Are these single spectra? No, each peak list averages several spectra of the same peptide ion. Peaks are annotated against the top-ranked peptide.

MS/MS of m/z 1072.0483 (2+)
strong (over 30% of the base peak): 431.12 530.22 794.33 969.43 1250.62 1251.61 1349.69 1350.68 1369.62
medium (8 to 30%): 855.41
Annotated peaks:
y7	794.33
b7	855.41
b8	969.43
b11	1250.62
b11 M+1	1251.61
b12	1349.69
b12 M+1	1350.68
Peptide matches:
  IYALHQENPALVPADFVM[+15.9949]V, toss-up

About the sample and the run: The biological source of the sample is Zea mays. Fragmentation = HCD. Fragment tolerance: 0.5 m/z.